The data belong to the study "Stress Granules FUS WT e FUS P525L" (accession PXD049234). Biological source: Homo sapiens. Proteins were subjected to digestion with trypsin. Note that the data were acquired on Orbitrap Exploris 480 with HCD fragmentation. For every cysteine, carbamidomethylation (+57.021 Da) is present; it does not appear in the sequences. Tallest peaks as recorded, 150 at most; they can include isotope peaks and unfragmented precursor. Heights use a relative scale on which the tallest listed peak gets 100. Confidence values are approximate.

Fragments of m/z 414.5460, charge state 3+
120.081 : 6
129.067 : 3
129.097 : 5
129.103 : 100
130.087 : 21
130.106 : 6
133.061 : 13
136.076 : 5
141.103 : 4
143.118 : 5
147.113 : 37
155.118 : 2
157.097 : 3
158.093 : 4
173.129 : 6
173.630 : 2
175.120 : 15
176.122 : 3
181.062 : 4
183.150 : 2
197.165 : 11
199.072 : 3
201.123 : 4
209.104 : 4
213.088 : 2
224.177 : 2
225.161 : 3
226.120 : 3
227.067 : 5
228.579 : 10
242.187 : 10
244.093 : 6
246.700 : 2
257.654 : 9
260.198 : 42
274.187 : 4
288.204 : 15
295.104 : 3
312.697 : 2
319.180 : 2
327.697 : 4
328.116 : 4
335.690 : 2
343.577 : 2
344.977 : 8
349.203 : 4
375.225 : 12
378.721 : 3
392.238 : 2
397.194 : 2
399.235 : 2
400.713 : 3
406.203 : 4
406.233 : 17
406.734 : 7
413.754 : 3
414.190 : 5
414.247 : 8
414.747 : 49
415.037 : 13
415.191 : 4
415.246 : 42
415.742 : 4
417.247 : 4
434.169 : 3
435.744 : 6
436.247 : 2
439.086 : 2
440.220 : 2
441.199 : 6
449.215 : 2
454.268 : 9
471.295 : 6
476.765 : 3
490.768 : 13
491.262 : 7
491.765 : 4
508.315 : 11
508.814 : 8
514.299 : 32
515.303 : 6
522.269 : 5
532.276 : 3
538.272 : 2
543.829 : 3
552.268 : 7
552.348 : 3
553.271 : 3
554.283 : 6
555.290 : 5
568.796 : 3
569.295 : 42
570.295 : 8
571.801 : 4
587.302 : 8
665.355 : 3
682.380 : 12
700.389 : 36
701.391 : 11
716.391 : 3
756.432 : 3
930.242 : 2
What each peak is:
- 158.093: y1-NH3
- 175.120: y1
- 176.122: y1 isotope
- 227.067: b2-NH3
- 244.093: b2
- 257.654: y4++
- 288.204: y2
- 312.697: y5-H2O++
- 378.721: y6++
- 399.235: y3-H2O
- 417.247: y3
- 435.744: y7++
- 436.247: y7++ isotope
- 490.768: y8-H2O++
- 491.262: y8-NH3++
- 491.765: y8-NH3++ isotope
- 514.299: y4
- 515.303: y4 isotope
- 756.432: y6
Assignment: DQQNNKPEIR
Estimated probability: 99%
Mods: none
Molecular formula: C50H84N18O19
Mass error: +0.1 ppm
Matched intensity: 16%
Bonds covered: 7 of 9
From protein: Centrosomal protein of 120 kDa (CEP120, Q8N960)
Position in protein: 806-815
Measured neutral mass: 1240.616 Da